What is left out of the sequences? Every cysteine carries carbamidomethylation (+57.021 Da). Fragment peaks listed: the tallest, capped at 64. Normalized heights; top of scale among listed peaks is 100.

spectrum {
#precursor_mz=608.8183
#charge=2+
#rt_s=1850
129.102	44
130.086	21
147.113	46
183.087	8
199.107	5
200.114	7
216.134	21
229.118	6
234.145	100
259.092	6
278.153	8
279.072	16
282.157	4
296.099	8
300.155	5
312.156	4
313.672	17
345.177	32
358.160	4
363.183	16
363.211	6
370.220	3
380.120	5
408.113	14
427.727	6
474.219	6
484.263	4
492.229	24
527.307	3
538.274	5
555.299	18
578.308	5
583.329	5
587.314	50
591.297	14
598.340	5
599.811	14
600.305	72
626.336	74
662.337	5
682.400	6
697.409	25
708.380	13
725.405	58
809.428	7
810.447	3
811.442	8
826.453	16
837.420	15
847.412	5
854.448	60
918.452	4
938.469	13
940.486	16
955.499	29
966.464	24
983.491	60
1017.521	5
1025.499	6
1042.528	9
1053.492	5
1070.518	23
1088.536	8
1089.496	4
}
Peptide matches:
  (+43.01)-RVANAAVEESK: 0.90
Modifications: carbamylation on the N-terminus
Calculated mass: 1215.6208 Da
Explained intensity: 81%
Cleavages seen: 10 of 10
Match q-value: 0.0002
Protein match: Perilipin-4-like isoform X1 (LOC113502218, A0A7E5WFK9)
Protein's organism: Trichoplusia ni
Observed mass: 1215.622 Da
Identified fragments: 129.102 -> y1-H2O, 130.086 -> y1-NH3, 147.113 -> y1, 200.114 -> b1, 216.134 -> y2-H2O, 229.118 -> internal VE, 234.145 -> y2, 259.092 -> internal EE, 278.153 -> b5++, 282.157 -> b2-NH3, 300.155 -> internal AVE, 313.672 -> b6++, 345.177 -> y3-H2O, 358.160 -> internal VEE, 370.220 -> b3, 427.727 -> b8++, 474.219 -> y4-H2O, 484.263 -> b4, 492.229 -> y4, 527.307 -> a5, 538.274 -> b5-NH3, 555.299 -> b5, 591.297 -> y5, 598.340 -> a6, 599.811 -> precursor-H2O++, 600.305 -> precursor-NH3++, 626.336 -> b6, 662.337 -> y6, 697.409 -> a7, 708.380 -> b7-NH3, 725.405 -> b7, 826.453 -> a8, 837.420 -> b8-NH3, 847.412 -> y8, 854.448 -> b8, 918.452 -> y9, 955.499 -> a9, 966.464 -> b9-NH3, 983.491 -> b9, 1017.521 -> y10, 1042.528 -> a10, 1053.492 -> b10-NH3, 1070.518 -> b10

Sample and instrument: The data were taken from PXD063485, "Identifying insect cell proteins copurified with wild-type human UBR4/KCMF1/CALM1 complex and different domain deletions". The sample was obtained from Trichoplusia ni. Enzymatic digestion was performed using trypsin. Acquisition: HCD on Orbitrap Exploris 480.